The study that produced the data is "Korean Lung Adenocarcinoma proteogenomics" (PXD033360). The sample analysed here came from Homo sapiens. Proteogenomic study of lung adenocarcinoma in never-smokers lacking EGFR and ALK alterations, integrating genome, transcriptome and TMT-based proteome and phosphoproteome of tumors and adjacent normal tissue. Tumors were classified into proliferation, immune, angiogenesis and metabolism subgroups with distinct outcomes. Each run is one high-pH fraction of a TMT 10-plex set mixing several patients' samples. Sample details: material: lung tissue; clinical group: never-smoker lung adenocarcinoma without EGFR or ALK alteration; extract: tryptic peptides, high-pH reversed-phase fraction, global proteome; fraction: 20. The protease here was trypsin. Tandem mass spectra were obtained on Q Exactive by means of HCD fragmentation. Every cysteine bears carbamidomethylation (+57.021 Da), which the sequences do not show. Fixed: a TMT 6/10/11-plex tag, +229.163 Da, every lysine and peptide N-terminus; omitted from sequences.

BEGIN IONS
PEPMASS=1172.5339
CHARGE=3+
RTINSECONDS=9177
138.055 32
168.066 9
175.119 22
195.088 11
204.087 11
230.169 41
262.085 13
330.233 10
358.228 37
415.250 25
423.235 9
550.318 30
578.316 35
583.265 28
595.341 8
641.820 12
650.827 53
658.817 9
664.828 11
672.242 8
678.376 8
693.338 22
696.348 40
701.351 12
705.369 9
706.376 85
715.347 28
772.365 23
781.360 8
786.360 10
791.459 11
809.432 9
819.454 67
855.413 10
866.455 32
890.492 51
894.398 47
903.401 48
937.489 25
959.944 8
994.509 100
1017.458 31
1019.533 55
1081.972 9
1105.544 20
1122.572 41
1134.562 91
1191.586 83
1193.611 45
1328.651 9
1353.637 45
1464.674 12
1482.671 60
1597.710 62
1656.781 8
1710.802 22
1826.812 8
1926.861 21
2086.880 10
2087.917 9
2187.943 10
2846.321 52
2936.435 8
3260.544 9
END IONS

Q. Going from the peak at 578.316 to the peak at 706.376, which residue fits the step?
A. The spacing of 128.060 matches glutamine (Q), whose residue mass is 128.059.

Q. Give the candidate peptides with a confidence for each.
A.
1) QGYQLAEDGHTCTDIDECAQGAGILCTFR (99%)

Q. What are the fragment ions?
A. 175.119 -> y1 | 423.235 -> y3 | 583.265 -> y4 | 696.348 -> y5 | 809.432 -> y6 | 866.455 -> y7 | 937.489 -> y8 | 994.509 -> y9 | 1122.572 -> y10 | 1193.611 -> y11 | 1353.637 -> y12 | 1482.671 -> y13 | 1597.710 -> y14 | 1710.802 -> y15 | 1926.861 -> y17 | 2086.880 -> y18 | 2187.943 -> y19 | 358.228 -> b1 | 415.250 -> b2 | 578.316 -> b3 | 706.376 -> b4 | 819.454 -> b5 | 890.492 -> b6 | 1019.533 -> b7 | 1134.562 -> b8 | 1191.586 -> b9 | 1328.651 -> b10 | 664.828 -> b10²⁺ | 715.347 -> b11²⁺ | 903.401 -> b14²⁺ | 959.944 -> b15²⁺ | 1017.458 -> b16²⁺ | 1081.972 -> b17²⁺ | 1105.544 -> y10-NH3 | 1464.674 -> y13-H2O | 786.360 -> b12-H2O²⁺ | 894.398 -> b14-H2O²⁺ | 330.233 -> a1 | 550.318 -> a3 | 678.376 -> a4 | 791.459 -> a5 | 195.088 -> int. GH | 262.085 -> int. TC | 230.169 -> intact tag